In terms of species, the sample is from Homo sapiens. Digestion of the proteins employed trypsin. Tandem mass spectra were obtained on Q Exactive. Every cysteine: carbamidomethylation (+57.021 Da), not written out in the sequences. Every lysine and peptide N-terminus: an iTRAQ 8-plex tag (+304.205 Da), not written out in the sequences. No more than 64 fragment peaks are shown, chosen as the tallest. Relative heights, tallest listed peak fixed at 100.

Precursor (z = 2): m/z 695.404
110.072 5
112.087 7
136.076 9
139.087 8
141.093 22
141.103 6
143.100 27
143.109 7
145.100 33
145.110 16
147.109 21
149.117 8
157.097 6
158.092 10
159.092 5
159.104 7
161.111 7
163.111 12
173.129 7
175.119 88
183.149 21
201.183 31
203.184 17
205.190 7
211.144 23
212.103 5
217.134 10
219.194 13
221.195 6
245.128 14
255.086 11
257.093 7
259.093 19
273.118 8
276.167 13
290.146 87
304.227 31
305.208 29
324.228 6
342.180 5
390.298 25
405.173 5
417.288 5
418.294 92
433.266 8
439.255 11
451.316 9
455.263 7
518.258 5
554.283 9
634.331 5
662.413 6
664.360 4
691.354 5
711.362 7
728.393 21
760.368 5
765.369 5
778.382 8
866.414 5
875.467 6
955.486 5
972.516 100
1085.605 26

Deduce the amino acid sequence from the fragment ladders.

Precursor m/z = 695.404, charge = 2+, neutral mass = 1388.793 Da.

Beginning at water plus a proton (19.018), read the y ions from the C-terminus:
y1 175.119: +156.101 = R
y2 290.146: +115.027 = D
y3 405.173: +115.027 = D
y4 518.258: +113.085 = L/I
y6 728.393: +210.135 = possibly L/I + P
y7 875.467: +147.074 = F
y8 972.516: +97.049 = P
Mass difference, last y ion to MH+: 417.28 = L/I with the terminal +304.21

Reading the b ions from the N-terminus, with a proton (1.007) as the start:
b1 418.294: +417.287 = L/I with the terminal +304.21
b3 662.413: +244.119 = possibly F + P, or L/I + M

Result: LPF(210.135 Da)LDDR, incomplete where a mass is shown. Leu and Ile weigh the same, so both are written L.

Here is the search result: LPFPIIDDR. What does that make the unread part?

PI weighs 210.137, for the gap of 210.135.
Its calculated mass is 1388.797 Da, and the precursor gives 1388.793.

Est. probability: 99%
Ion assignments: 112.087 is immonium R-NH3, 158.092 is y1-NH3, 175.119 is y1, 183.149 is internal PI-CO, 211.144 is internal PI, 217.134 is internal PF-CO, 245.128 is internal PF, 273.118 is y2-NH3, 290.146 is y2, 324.228 is internal PII, 342.180 is internal PFP, 390.298 is a1, 405.173 is y3, 418.294 is b1, 439.255 is internal PIID, 455.263 is internal PFPI, 518.258 is y4, 554.283 is internal PIIDD, 662.413 is b3, 711.362 is y6-NH3, 728.393 is y6, 875.467 is y7, 955.486 is y8-NH3, 972.516 is y8